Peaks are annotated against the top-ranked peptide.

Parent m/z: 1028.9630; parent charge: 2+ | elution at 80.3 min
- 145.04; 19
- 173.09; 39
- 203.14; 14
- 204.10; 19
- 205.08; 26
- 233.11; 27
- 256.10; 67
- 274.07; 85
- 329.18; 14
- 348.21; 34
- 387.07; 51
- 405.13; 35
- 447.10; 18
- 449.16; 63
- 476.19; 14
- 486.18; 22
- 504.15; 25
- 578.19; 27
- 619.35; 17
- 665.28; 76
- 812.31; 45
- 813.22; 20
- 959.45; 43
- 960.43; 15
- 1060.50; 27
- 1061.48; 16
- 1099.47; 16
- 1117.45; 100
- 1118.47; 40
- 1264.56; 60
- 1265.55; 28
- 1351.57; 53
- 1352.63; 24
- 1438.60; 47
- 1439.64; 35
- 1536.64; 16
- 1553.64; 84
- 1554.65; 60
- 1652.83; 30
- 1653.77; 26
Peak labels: 145.04 [a2], 173.09 [b2], 204.10 [y2], 256.10 [b3-H2O], 274.07 [b3], 348.21 [y4], 387.07 [b4-H2O], 405.13 [b4], 449.16 [y5], 476.19 [a5], 486.18 [b5-H2O], 504.15 [b5], 578.19 [y6], 619.35 [b6], 665.28 [y7], 812.31 [y8], 813.22 [y8 isotope], 959.45 [y9], 960.43 [y9 isotope], 1060.50 [y10], 1061.48 [y10 isotope], 1099.47 [y11-H2O], 1117.45 [y11], 1118.47 [y11 isotope], 1264.56 [y12], 1265.55 [y12 isotope], 1351.57 [y13], 1352.63 [y13 isotope], 1438.60 [y14], 1439.64 [y14 isotope], 1536.64 [y15-NH3], 1553.64 [y15], 1554.65 [y15 isotope], 1652.83 [y16], 1653.77 [y16 isotope]
Match: TATMVDSSFGTFFSETGSGK
Certainty: 99%
Other candidates: -
Modified residues: none
Theoretical neutral mass: 2055.9095 Da
Error: +0.9 ppm
Intensity explained: 93%
From protein: Tubulin alpha chain (tubal3.S, Q6NRV3)
Residues: 41-60
Species: Xenopus laevis
Measured neutral mass: 2055.911 Da

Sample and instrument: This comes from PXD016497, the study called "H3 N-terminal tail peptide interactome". This one is from Xenopus laevis. Experimental condition: material: egg extract; extract: biotinylated H3.3 N-terminal tail peptide pull-down, streptavidin beads. Enzyme: trypsin. The spectra come from Orbitrap Fusion, and fragmentation was by HCD. Low-resolution MS/MS; allow 0.5 m/z on fragment masses.